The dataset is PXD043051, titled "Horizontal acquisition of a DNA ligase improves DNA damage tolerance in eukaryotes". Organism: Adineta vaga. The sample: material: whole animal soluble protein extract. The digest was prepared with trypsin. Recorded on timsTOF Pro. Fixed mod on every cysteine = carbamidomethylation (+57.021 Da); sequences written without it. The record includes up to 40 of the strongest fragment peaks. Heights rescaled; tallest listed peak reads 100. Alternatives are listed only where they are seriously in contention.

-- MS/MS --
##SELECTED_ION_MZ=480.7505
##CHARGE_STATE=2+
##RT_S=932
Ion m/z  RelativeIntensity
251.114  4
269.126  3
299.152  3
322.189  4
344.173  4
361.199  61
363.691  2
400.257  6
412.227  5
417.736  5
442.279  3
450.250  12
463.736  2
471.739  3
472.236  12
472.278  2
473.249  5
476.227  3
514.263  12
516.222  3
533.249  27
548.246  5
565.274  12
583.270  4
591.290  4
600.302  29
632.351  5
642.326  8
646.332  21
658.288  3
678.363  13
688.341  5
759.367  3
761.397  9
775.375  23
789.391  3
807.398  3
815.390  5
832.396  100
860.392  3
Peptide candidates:
#1 KGEIGDWR - 99%
Error: +4.1 ppm | Matched intensity: 65% | Bonds covered: 6 of 7 | Neutral mass: 959.486 Da | Residues whose order the peaks leave open: W7-R8
Fragment annotation:
y7: 832.40
y2: 361.20
b6: 600.30
y4: 533.25
y6: 775.38
y5: 646.33
precursor-NH3^2: 472.24
b6-NH3: 583.27
y2-NH3: 344.17
y3: 476.23
y4-NH3: 516.22